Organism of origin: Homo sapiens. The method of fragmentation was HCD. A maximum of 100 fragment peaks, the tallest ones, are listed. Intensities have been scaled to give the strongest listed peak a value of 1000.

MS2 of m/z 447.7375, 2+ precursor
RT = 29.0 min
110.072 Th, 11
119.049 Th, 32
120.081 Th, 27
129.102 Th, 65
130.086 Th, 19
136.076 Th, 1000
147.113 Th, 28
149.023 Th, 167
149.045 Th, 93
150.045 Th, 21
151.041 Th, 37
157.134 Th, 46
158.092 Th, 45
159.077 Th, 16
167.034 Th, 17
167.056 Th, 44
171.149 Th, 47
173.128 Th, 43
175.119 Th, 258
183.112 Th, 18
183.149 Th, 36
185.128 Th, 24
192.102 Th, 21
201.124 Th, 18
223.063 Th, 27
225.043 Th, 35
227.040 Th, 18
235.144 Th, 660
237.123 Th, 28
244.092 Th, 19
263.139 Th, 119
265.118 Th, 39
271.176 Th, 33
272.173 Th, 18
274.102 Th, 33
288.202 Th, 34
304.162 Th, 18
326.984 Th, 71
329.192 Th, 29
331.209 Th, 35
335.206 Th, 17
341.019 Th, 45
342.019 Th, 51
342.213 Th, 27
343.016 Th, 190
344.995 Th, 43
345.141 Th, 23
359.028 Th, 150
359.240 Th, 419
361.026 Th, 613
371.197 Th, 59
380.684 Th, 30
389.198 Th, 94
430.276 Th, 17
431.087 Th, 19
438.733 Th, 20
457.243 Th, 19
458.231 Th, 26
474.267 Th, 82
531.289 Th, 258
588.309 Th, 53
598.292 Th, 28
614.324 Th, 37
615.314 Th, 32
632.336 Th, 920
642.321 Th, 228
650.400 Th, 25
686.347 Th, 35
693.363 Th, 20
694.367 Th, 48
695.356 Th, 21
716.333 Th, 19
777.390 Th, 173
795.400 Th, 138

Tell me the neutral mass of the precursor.
893.460 Da, found by subtracting 1.00728 from the m/z and multiplying the difference by 2.

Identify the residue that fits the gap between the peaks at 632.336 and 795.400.
The match is tyrosine (Y): gap 163.064, residue mass 163.063.

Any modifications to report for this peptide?
No reportable modification.

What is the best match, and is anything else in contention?
  VYTGDALR | 0.99

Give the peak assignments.
y1 +R = 175.119 | y2 +L = 288.202 | y3 +A = 359.240 | y4 +D = 474.267 | y5 +G = 531.289 | y6 +T = 632.336 | y7 +Y = 795.400 | b2 +VY = 263.139 | y1-NH3 = 158.092 | y2-NH3 = 271.176 | y3-NH3 = 342.213 | y4-NH3 = 457.243 | y6-H2O = 614.324 | y6-NH3 = 615.314 | y7-H2O = 777.390 | y7-H2O++ = 389.198 | a2 = 235.144 | precursor-H2O++ = 438.733 | internal-AL-CO = 157.134 | internal-TG = 159.077 | internal-AL = 185.128 | internal-YT-CO = 237.123 | internal-GDA = 244.092 | internal-YT = 265.118 | internal-TGD = 274.102 | internal-TGDA = 345.141 | immonium Y = 136.076

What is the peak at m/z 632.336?
m/z 632.336 is y6: the last 6 residues (TGDALR), charge 1+.